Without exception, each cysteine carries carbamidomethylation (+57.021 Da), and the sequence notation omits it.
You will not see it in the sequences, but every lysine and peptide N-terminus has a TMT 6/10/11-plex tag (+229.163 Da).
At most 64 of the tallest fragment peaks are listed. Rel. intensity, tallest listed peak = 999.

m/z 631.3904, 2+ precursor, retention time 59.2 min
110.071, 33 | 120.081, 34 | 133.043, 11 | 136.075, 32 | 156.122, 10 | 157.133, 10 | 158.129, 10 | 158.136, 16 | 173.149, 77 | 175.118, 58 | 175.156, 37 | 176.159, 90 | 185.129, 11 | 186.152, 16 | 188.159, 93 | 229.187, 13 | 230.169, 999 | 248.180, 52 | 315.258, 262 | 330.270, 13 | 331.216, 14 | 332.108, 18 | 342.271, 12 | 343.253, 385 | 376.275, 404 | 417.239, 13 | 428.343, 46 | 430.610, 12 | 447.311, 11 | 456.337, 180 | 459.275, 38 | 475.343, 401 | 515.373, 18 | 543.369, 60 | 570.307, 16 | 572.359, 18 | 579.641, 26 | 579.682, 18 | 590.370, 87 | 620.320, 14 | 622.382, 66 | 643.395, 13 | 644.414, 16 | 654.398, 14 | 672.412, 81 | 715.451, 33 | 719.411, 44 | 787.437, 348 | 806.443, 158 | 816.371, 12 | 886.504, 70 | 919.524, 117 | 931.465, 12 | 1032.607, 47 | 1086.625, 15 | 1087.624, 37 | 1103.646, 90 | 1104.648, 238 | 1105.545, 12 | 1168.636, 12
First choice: LLSEDVK (prob. 75%); alternatively LISEDVK (prob. 25%)
The I/L forms fit the peaks equally well.
Peak labels under the best match: {"230.169": "cleaved tag", "315.258": "a1", "332.108": "int. SED", "343.253": "b1", "376.275": "y1", "428.343": "a2", "456.337": "b2", "475.343": "y2", "515.373": "a3", "543.369": "b3", "572.359": "y3-H2O", "590.370": "y3", "622.382": "precursor-H2O(2+)", "644.414": "a4", "654.398": "b4-H2O", "672.412": "b4", "719.411": "y4", "787.437": "b5", "806.443": "y5", "886.504": "b6", "919.524": "y6"}

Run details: The sample was sourced from Mus musculus. The protease used was trypsin. The mass spectrometer used was Q Exactive Plus, with HCD as the fragmentation method.